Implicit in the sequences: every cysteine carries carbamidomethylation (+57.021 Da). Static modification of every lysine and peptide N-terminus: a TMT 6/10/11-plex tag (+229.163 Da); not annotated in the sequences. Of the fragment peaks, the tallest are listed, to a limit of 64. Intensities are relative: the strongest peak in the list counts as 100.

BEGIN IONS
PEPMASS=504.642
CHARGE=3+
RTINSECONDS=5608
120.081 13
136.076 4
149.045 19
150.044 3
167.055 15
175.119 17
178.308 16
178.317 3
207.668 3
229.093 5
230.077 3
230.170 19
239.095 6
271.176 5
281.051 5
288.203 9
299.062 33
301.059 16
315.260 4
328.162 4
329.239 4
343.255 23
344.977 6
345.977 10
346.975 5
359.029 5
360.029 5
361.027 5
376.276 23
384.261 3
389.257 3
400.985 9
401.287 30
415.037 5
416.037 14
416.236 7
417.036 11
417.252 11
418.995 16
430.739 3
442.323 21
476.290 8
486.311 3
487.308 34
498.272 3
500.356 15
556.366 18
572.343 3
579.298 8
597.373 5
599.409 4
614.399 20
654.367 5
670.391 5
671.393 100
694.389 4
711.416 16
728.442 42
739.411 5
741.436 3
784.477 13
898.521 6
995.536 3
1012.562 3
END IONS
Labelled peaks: 175.119 is y1+ +R, 288.203 is y2+ +L, 401.287 is y3+ +L, 500.356 is y4+ +V, 614.399 is y5+ +N, 728.442 is y6+ +N, 343.255 is b1+ +L, 442.323 is b2+ +V, 556.366 is b3+ +N, 671.393 is b4+ +D, 784.477 is b5+ +L, 898.521 is b6+ +N, 1012.562 is b7+ +N, 271.176 is y2-NH3+, 384.261 is y3-NH3+, 597.373 is y5-NH3+, 711.416 is y6-NH3+, 654.367 is b4-NH3+, 995.536 is b7-NH3+, 315.260 is a1+, 229.093 is int. NN, 230.077 is int. ND, 328.162 is int. NNV, 230.170 is whole tag
Assignment: LVNDLNNVLLR
Posterior probability: 99%
PTMs: only the fixed ones | Monoisotopic mass: 1510.9034 Da | Intensity explained: 52% | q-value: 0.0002 | Stretches of unproven order: none

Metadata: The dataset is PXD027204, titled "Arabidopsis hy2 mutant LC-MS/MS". Sample: Arabidopsis thaliana. The study asks how the phytochromobilin synthase gene HY2 takes part in the salt stress response of Arabidopsis. Seedlings of wild type (Col-4) and the hy2 mutant were treated with 200 mM NaCl or water (mock) for 5 h. Proteins were compared by TMT6-labelled quantitative proteomics with peptide pre-fractionation. Experimental condition: strain: Col-4; material: seedlings; genotype: wild type; medium: half-strength Murashige and Skoog, 1% sucrose, agar; fraction: 5. Proteolysis was carried out with trypsin. Spectra were recorded on Orbitrap Fusion Lumos using HCD fragmentation.